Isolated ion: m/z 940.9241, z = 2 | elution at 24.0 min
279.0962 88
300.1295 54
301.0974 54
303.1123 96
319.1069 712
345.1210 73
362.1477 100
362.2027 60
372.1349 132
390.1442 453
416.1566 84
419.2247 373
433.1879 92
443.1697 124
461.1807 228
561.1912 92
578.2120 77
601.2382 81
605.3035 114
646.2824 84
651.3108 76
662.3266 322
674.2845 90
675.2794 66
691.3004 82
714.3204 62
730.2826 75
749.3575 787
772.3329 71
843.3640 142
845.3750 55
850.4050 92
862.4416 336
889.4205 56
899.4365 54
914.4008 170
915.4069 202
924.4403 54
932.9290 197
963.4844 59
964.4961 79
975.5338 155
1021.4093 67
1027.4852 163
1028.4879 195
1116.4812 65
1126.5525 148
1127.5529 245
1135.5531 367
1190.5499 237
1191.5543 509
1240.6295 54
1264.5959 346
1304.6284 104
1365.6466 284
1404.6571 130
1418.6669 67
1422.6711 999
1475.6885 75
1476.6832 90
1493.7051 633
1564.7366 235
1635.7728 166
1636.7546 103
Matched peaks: y10 = 1190.5499 | y9 isotope = 1028.4879 | y8 = 914.4008 | y9 = 1027.4852 | y10-CH4SO = 1126.5525 | y7 = 843.3640 | b5-NH3 = 561.1912 | y8-CH4SO = 850.4050 | b6-NH3 = 674.2845 | b2 = 279.0962 | b6 = 691.3004 | b5 = 578.2120 | y6 = 772.3329 | y9-CH4SO = 963.4844
Putative peptide: YDANNIYLAAM[+15.9949]YGETR 90%
Formula: C82H121N21O28S | Matched intensity: 15% | Observed mass: 1879.834 Da | Stretches of unproven order: Y1-D2, A3-N5, M11-R16

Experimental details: Digested with trypsin. MS2 spectra: HCD, acquired on Orbitrap Exploris 480.